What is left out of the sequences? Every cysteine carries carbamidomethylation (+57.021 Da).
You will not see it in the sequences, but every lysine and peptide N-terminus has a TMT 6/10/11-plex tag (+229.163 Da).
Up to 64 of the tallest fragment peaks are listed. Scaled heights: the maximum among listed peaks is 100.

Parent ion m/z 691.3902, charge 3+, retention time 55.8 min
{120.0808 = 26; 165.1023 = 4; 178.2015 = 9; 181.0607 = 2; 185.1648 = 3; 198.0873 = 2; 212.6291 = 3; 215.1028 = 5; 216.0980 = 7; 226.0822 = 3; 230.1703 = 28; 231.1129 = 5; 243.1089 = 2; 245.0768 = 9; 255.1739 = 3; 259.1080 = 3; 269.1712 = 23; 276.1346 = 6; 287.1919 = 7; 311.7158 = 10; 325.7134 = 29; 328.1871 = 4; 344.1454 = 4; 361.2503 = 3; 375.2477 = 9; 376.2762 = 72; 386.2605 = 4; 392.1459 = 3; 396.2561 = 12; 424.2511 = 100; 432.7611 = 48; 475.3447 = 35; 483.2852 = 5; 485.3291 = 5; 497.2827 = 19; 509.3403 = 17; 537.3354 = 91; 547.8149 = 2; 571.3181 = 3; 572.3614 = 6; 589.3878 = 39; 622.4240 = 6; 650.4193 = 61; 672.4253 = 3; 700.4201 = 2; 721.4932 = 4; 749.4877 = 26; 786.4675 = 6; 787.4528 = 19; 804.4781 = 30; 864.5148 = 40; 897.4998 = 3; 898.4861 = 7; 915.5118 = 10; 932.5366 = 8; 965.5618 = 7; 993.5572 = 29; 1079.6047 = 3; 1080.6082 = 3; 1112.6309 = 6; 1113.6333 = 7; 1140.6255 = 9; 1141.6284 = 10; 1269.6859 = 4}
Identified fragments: 120.0808 is immonium F, 198.0873 is int(NT-18), 212.6291 is b2^2+, 215.1028 is int(VD), 216.0980 is int(NT), 230.1703 is tag ion, 243.1089 is int(QN), 245.0768 is int(DE), 269.1712 is b3^2+, 276.1346 is int(FQ), 287.1919 is b1, 325.7134 is b4^2+, 328.1871 is int(LVD), 344.1454 is int(VDE), 375.2477 is b5^2+, 376.2762 is y1, 392.1459 is int(DEF), 396.2561 is a2, 424.2511 is b2, 432.7611 is b6^2+, 475.3447 is y2, 497.2827 is b7^2+, 509.3403 is a3, 537.3354 is b3, 572.3614 is y3-17, 589.3878 is y3, 622.4240 is a4, 650.4193 is b4, 672.4253 is y4-18, 721.4932 is a5, 749.4877 is b5, 786.4675 is y5-18, 787.4528 is y5-17, 804.4781 is y5, 864.5148 is b6, 915.5118 is y6-17, 932.5366 is y6, 965.5618 is a7, 993.5572 is b7, 1079.6047 is y7, 1080.6082 is y7 isotope, 1112.6309 is a8, 1113.6333 is a8 isotope, 1140.6255 is b8, 1141.6284 is b8 isotope
Shortlist:
1. GHILVDEFQNTNVK	confident, 99%
Chemical formula: C87[13C]8H152N22[15N]2O27
Theoretical neutral mass: 2071.1468 Da
Explained intensity: 92%
Bond coverage: 12 of 13

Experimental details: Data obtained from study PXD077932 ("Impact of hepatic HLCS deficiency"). The specimen is from Mus musculus. Recorded for this sample: run type: fraction series; material: liver; genotype: Hlcs floxed; time: 24 h fasted; tmt mix: eGFP-injected control and iCre-injected Hlcs liver knockout; fraction: 4. Proteolysis: trypsin. The spectra come from Orbitrap Fusion Lumos, and fragmentation was by HCD.